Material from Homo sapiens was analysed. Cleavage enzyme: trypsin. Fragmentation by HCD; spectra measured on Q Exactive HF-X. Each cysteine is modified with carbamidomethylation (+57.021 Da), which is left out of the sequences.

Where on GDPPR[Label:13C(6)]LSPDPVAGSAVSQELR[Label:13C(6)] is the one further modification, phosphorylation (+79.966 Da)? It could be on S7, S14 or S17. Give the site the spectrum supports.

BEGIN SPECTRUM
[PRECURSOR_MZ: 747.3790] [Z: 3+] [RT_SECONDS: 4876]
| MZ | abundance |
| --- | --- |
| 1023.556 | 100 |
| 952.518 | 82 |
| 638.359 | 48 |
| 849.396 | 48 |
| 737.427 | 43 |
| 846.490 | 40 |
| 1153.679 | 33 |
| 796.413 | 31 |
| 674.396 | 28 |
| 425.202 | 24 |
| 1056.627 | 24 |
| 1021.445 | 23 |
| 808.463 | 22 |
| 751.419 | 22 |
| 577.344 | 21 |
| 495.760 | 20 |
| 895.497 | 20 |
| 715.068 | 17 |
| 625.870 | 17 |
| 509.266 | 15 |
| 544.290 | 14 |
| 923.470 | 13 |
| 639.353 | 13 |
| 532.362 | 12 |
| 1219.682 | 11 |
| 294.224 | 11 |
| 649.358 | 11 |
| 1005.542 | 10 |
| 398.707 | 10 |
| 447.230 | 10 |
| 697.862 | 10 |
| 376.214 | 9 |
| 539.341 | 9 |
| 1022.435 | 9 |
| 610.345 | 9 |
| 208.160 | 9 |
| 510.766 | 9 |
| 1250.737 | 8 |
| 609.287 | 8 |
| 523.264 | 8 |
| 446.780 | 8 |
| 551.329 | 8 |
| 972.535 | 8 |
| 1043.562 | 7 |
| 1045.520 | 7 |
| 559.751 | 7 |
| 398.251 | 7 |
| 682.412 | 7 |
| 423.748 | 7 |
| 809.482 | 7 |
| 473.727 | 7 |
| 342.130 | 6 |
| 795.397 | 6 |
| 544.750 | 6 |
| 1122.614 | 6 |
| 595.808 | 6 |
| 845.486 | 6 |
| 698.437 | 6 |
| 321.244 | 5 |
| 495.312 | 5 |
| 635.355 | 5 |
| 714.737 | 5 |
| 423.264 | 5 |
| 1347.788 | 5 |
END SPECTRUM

The modification resides on S7; written in full, GDPPR[Label:13C(6)]LS[Phospho]PDPVAGSAVSQELR[Label:13C(6)]. Looking at y9+ at 952.518, b9+ at 1021.445 and y10+ at 1023.556, the match is with S7, not with S14. What is seen for y5+ at 638.359, y9+ at 952.518 and y10+ at 1023.556 fits S7 and does not fit S17.

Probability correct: 99%
Fragment annotation: 294.22 is y2+, 423.26 is y3+, 510.77 is b10-H3PO4++, 551.33 is y4+, 559.75 is b10++, 609.29 is b11++, 610.35 is y12++, 638.36 is y5+, 737.43 is y6+, 796.41 is b17-H3PO4++, 808.46 is y7+, 895.50 is y8+, 923.47 is b9-H3PO4+, 952.52 is y9+, 1005.54 is y10-H2O+, 1021.45 is b9+, 1023.56 is y10+, 1122.61 is y11+, 1219.68 is y12+